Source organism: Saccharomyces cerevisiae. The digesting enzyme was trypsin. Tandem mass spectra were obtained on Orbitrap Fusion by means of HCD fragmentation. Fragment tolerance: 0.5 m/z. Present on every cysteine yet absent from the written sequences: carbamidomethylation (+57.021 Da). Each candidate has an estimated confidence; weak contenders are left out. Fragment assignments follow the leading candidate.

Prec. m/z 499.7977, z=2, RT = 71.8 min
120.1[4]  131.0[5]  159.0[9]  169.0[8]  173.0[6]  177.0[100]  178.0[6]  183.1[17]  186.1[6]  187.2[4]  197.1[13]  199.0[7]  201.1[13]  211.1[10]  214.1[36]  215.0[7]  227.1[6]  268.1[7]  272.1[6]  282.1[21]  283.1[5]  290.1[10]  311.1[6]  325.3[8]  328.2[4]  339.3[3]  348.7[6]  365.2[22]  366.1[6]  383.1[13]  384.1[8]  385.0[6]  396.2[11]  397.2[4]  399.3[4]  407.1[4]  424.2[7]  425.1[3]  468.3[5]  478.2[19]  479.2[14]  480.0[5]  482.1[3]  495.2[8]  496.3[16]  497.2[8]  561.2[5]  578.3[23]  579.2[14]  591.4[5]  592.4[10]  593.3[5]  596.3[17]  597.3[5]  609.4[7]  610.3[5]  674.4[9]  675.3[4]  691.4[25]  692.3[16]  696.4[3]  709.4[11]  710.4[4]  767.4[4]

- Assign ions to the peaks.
  y2 +SA 177.0, y3 +L 290.1, b2 +VN 214.1, b3 +P 311.1, b4 +I 424.2, b5 +A 495.2, b6 +T 596.3, b7 +I 709.4, y2-18 159.0, y3-18 272.1, y8-18 767.4, b2-17 197.1, b4-17 407.1, b5-17 478.2, b6-18 578.3, b7-18 691.4, a2 186.1, a4 396.2, b6+i 597.3, b7+i 710.4

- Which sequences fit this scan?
  VNPIATILSA
Posterior probability: 99%
Not ruled out: none found

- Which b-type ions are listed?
  b2, b3, b4, b5, b6 and b7.